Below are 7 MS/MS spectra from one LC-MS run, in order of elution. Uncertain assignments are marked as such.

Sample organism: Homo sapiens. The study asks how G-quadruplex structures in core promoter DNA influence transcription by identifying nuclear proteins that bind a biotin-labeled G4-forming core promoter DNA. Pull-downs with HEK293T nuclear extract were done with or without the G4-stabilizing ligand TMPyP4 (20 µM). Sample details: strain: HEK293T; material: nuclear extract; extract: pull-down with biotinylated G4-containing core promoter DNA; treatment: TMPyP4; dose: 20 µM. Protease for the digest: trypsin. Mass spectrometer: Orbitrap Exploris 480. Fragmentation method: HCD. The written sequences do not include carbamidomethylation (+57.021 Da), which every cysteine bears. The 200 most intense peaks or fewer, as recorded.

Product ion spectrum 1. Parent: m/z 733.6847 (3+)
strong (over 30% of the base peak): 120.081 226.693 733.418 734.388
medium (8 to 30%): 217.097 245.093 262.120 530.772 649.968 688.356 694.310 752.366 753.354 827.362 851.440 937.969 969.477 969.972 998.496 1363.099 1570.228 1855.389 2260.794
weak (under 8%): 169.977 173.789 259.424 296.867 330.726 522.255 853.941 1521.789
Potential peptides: {"FNPDEDKQNLFVAGM[+15.9949]SDKK": "low"}
Identified fragments:
120.081,Imm-F
245.093,b2-NH3
262.120,b2
752.366,y7
851.440,y8
969.477,y17²⁺
969.972,y17²⁺ M+1
998.496,y9

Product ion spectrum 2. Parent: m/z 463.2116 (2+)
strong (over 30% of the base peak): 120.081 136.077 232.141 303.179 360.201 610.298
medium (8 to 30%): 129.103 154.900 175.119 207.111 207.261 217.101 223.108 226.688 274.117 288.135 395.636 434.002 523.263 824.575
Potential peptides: {"[-17.0265]-QGFSYQGR": "high"}
Chemical formula: C41H56N12O13 | Theoretical neutral mass: 924.4090 Da | Mass error: -0.4 ppm | Protein match: 28S rRNA (cytosine-C(5))-methyltransferase (NSUN5, Q96P11) | Position in protein: 157-164
Identified fragments:
120.081,Imm-F
136.077,Imm-Y
175.119,y1
232.141,y2
288.135,a3
360.201,y3
523.263,y4
610.298,y5

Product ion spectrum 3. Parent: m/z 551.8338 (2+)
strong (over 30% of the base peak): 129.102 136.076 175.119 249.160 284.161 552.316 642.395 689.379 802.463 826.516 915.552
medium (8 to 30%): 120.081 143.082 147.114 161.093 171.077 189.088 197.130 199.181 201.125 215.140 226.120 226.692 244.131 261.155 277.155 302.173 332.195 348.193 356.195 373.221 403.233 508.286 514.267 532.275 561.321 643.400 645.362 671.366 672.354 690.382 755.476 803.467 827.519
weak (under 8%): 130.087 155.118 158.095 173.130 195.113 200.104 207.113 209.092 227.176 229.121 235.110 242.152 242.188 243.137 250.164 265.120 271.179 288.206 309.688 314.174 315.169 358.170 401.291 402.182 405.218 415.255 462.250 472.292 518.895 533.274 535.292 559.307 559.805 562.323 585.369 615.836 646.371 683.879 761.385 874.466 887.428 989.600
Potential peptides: {"LYALGLVPTR": "high"}
Chemical formula: C52H87N13O13 | Theoretical neutral mass: 1101.6546 Da | Mass error: -1.4 ppm | Protein match: U3 small nucleolar ribonucleoprotein protein IMP3 (IMP3, Q9NV31) | Position in protein: 83-92
Identified fragments:
136.076,Imm-Y
158.095,y1-NH3
175.119,y1
242.152,ALG internal
249.160,a2
250.164,a2 M+1
277.155,b2
348.193,b3
356.195,y3-NH3
373.221,y3
472.292,y4
585.369,y5
642.395,y6
643.400,y6 M+1
755.476,y7
826.516,y8
827.519,y8 M+1

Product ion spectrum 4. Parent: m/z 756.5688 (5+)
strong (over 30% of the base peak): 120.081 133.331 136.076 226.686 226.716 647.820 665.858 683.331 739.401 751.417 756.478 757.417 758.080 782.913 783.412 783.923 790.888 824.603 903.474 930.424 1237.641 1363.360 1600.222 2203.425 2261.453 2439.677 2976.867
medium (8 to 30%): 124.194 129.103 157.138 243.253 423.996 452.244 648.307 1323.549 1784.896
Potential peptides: {"KKGQEAGGFFEDASQYDENLSFQDM[+15.9949]NLSRPLLK": "low"}
Identified fragments:
120.081,Imm-F
129.103,b2²⁺
136.076,Imm-Y
452.244,b9²⁺
647.820,b12²⁺
665.858,y11²⁺
683.331,b13²⁺
739.401,y12²⁺
782.913,y13²⁺
783.412,y13²⁺ M+1
790.888,b15²⁺
903.474,b9

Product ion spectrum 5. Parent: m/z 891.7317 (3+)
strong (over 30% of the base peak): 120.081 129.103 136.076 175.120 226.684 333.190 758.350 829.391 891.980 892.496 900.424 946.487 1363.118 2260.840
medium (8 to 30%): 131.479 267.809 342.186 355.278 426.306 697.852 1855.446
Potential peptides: {"KLLAPDM[+15.9949]FTESDDM[+15.9949]FAAYFDSAR": "fairly high"}
Chemical formula: C118H173N27O40S2 | Theoretical neutral mass: 2672.1775 Da | Mass error: -1.6 ppm | Protein match: Serine/threonine-protein kinase PRP4 homolog (PRP4K, Q13523) | Position in protein: 626-648
Identified fragments:
120.081,Imm-F
136.076,Imm-Y
175.120,y1
333.190,y3
426.306,b4
758.350,y6
829.391,y7
900.424,y8

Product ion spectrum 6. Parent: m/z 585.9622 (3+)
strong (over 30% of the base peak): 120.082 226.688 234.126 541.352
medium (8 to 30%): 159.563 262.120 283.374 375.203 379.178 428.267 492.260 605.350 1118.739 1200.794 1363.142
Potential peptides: {"NFLSQATM[+15.9949]EIIIGM[+15.9949]R": "fairly high"}
Chemical formula: C75H126N20O24S2 | Theoretical neutral mass: 1754.8695 Da | Mass error: -2.7 ppm | Protein match: 3'-5' RNA helicase YTHDC2 (YTHDC2, Q9H6S0) | Position in protein: 923-937
Identified fragments:
120.082,Imm-F
234.126,a2
262.120,b2
375.203,b3
379.178,y3
428.267,y4-CH4SO
492.260,y4
541.352,y5-CH4SO
605.350,y5

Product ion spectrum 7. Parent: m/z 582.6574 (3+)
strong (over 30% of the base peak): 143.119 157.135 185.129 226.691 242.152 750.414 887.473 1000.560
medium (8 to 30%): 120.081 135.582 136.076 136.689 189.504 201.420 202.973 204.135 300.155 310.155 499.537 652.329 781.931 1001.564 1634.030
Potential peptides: {"LAGLEYVLHFTALNGK": "fairly high"}
Chemical formula: C82H128N20O22 | Theoretical neutral mass: 1744.9512 Da | Mass error: -0.5 ppm | Protein match: Ribosome production factor 2 homolog (RPF2, Q9H7B2) | Position in protein: 177-192
Identified fragments:
120.081,Imm-F
136.076,Imm-Y
157.135,a2
185.129,b2
204.135,y2
242.152,b3
300.155,GLE internal
750.414,y7
887.473,y8
1000.560,y9
1001.564,y9 M+1